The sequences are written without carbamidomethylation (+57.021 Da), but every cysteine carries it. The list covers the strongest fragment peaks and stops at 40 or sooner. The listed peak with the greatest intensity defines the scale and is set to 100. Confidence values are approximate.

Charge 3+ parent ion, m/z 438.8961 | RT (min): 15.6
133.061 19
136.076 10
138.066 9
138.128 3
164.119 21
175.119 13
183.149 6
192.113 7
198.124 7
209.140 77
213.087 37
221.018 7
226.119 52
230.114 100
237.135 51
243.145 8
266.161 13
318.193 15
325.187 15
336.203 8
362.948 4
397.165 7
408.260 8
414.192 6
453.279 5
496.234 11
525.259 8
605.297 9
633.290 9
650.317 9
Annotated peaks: 133.061 is y1 +N; 230.114 is y2 +P; 237.135 is b2 +HV; 336.203 is b3 +V; 496.234 is b4 +C; 633.290 is b5 +H; 213.087 is y2-NH3; 318.193 is b3-H2O; 209.140 is a2; 605.297 is a5; 198.124 is PQ-CO internal; 226.119 is PQ internal; 266.161 is HK internal; 325.187 is PQV internal; 397.165 is VCH internal; 453.279 is KPQV internal; 525.259 is VCHK internal
Peptide candidates:
1) HVVCHKPQVPN 99%
Error: +0.1 ppm
Bonds covered: 6 of 10
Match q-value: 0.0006
Organism: Equus caballus
Specificity: one end was not made by the enzyme

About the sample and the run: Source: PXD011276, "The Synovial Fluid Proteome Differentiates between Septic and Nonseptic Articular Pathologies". Source species: Equus caballus. Sample conditions: material: synovial fluid; health: osteoarthritis; extract: ProteoMiner low-abundance protein enrichment, on-bead tryptic digest. The protease here was trypsin. Mass spectrometer: Q Exactive.